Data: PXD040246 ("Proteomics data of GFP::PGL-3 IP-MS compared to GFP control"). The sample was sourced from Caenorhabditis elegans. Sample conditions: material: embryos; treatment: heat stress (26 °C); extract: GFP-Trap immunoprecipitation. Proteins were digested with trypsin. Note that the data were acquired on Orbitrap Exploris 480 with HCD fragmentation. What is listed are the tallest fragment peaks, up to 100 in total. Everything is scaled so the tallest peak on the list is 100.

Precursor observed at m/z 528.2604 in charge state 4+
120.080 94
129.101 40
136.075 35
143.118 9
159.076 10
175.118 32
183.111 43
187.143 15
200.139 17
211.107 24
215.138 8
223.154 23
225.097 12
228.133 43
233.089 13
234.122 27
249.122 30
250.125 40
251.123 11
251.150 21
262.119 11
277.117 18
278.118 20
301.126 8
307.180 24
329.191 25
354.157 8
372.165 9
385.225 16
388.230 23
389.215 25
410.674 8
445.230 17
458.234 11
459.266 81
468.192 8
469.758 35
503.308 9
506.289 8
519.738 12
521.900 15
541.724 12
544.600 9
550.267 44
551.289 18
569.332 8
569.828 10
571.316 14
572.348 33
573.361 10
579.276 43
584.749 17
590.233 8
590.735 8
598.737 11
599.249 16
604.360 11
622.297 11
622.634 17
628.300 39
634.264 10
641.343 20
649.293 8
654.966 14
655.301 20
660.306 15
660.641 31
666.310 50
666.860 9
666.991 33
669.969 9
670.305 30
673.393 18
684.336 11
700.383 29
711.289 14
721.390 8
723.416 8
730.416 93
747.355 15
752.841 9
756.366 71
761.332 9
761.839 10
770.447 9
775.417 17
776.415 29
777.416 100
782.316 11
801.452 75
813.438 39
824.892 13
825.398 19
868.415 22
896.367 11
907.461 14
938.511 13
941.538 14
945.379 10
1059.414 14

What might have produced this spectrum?
1) LNFSHGSHEYHAGTIANVR, probability 99%

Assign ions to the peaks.
175.118 (y1), 388.230 (y3), 459.266 (y4), 572.348 (y5), 673.393 (y6), 730.416 (y7), 801.452 (y8), 938.511 (y9), 469.758 (y9(2+)), 551.289 (y10(2+)), 684.336 (y12(2+)), 756.366 (y14(2+)), 824.892 (y15(2+)), 550.267 (y15(3+)), 868.415 (y16(2+)), 579.276 (y16(3+)), 628.300 (y17(3+)), 666.310 (y18(3+)), 228.133 (b2), 747.355 (y14-18(2+)), 211.107 (b2-17), 761.332 (b14-17(2+)), 200.139 (a2), 159.076 (internal GT), 187.143 (internal TI-28), 215.138 (internal TI), 225.097 (internal SH), 234.122 (internal NF-28), 262.119 (internal NF), 301.126 (internal YH), 354.157 (internal FSH-18), 372.165 (internal FSH), 120.080 (Imm-F), 136.075 (Imm-Y), 761.839 (b14-17(2+)+i), 825.398 (y15(2+)+i)

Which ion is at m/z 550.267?
Identity of m/z 550.267: y15(3+) - the last 15 residues (HGSHEYHAGTIANVR), charge 3+.

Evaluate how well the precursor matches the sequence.
The error is -0.7 ppm, given a calculated m/z of 528.2608.